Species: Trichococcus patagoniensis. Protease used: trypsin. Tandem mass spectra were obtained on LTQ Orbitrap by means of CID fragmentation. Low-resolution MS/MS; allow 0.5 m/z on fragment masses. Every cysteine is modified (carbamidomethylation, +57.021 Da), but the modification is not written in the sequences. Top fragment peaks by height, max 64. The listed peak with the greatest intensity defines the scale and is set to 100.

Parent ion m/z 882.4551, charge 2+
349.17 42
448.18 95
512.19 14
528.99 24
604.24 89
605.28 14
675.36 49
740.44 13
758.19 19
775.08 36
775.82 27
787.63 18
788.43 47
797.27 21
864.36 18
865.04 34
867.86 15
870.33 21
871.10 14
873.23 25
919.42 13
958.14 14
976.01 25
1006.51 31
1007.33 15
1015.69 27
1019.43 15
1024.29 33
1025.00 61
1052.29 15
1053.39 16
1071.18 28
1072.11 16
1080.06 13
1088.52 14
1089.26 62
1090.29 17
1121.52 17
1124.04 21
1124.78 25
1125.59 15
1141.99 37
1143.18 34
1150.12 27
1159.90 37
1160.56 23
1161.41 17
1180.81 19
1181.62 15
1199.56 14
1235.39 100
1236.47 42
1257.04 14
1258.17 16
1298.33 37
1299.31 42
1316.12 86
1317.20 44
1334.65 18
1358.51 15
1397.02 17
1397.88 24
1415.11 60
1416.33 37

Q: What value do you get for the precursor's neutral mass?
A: It comes to 1762.896 Da, via (m/z − 1.00728) × 2.

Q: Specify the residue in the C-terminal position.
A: R, that is, arginine.

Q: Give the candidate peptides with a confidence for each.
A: TLTNVNDSMLAGVVSSR [99%]

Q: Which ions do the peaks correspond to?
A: y3 = 349.17; y4 = 448.18; y6 = 604.24; y7 = 675.36; y8 = 788.43; y9 = 919.42; y10 = 1006.51; y11 = 1121.52; y12 = 1235.39; y13 = 1334.65; b7 = 758.19; b11 = 1160.56; b5-NH3 = 512.19; b12-H2O = 1199.56; precursor-H2O^2 = 873.23; y6 isotope = 605.28; y10 isotope = 1007.33; b11 isotope = 1161.41; y12 isotope = 1236.47

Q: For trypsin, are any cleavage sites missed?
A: None were missed.

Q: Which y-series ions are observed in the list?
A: y3, y4, y6, y7, y8, y9, y10, y11, y12 and y13.

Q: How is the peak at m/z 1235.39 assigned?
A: At m/z 1235.39: y12, corresponding to the last 12 residues (NDSMLAGVVSSR), charge 1+.